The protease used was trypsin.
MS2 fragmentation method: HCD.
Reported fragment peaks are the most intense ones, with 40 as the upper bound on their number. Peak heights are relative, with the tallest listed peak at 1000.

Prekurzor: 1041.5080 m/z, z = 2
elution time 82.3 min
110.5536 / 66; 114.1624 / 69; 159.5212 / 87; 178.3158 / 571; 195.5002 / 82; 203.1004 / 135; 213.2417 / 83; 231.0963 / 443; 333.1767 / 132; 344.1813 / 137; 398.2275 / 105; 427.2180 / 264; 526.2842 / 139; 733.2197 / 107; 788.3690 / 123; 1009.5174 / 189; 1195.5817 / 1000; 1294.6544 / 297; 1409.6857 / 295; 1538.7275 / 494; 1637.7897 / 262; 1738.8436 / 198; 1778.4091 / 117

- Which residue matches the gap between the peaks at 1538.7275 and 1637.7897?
  Spacing 99.0622 -> valine (V), residue mass 99.0684.

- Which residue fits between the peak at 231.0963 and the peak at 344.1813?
  Gap 113.0850: leucine or isoleucine (L/I), residue mass 113.0841.

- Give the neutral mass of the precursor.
  The value is 2081.001 Da, the product of (m/z − 1.00728) and 2.

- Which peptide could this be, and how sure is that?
  TEITVEDVGETDSLFLDAK (99%)

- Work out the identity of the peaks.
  [(1195.5817, "y11+"), (1538.7275, "y14+"), (231.0963, "b2+"), (1294.6544, "y12+"), (1409.6857, "y13+"), (427.2180, "b4-H2O+"), (1637.7897, "y15+"), (1738.8436, "y16+"), (1009.5174, "y9+"), (526.2842, "b5-H2O+"), (344.1813, "b3+"), (203.1004, "a2+"), (333.1767, "y3+"), (788.3690, "b7+")]

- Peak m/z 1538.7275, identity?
  The signal at m/z 1538.7275 is annotated y14+: the last 14 residues (EDVGETDSLFLDAK), charge 1+.

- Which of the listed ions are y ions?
  y3, y9, y11, y12, y13, y14, y15 and y16.

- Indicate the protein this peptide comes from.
  RuvB-like helicase (FGENESH: predicted gene_1.26, A0A0K3C6S2, Rhodotorula toruloides), residues 433 to 451.